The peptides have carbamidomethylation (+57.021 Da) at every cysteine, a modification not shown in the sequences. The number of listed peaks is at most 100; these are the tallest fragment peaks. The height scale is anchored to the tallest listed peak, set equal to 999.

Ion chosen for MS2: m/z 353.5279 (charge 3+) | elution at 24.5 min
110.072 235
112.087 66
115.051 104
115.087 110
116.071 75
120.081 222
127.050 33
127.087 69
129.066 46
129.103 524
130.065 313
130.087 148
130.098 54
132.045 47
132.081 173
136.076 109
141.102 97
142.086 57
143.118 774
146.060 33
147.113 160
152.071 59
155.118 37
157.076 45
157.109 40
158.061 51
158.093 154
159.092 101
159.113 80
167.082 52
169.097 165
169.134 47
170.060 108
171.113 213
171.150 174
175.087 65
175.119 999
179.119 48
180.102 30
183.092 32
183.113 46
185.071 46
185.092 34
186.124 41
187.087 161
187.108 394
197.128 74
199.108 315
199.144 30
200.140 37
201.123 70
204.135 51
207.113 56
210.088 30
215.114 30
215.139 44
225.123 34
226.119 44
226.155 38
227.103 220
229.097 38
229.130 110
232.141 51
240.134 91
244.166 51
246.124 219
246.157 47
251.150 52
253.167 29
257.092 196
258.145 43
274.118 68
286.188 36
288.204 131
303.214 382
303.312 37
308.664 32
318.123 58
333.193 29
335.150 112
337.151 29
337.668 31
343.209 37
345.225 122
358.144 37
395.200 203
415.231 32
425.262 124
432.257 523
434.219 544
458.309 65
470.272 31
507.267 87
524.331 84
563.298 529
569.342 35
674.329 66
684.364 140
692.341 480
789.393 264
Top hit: AVVPEMEKR (99%)
Mods: none; Chemical formula: C45H79N13O14S; Intensity explained: 49%; Backbone bonds with an ion: 7 of 8; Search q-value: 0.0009; Protein match: Dehydrogenase/reductase SDR family member 4 (Dhrs4, Q99LB2); Stretches of unproven order: A1-V2
Identified fragments: 112.087 imm(R-NH3), 143.118 a2, 157.109 y1-H2O, 158.093 y1-NH3, 169.134 int. VP-CO, 171.113 b2, 171.150 int. VV-CO, 175.119 y1, 197.128 int. VP, 199.108 int. PE-CO, 199.144 int. VV, 227.103 int. PE, 240.134 int. EK-H2O, 258.145 int. EK, 286.188 y2-NH3, 303.214 y2, 337.668 y5-H2O++, 358.144 int. PEM, 395.200 y6++, 415.231 y3-NH3, 432.257 y3, 434.219 b8-NH3++, 563.298 y4, 674.329 y5-H2O, 692.341 y5, 789.393 y6

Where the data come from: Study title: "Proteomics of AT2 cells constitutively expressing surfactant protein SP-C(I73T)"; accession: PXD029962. Biological source: Mus musculus. Conditions of this sample: strain: C57BL/6J; material: isolated lung alveolar type 2 cells; genotype: Sftpc I73T knock-in (I73T/CreERT). Enzymatic digestion was performed using trypsin. Instrument used: Q Exactive HF. Fragmentation used: HCD.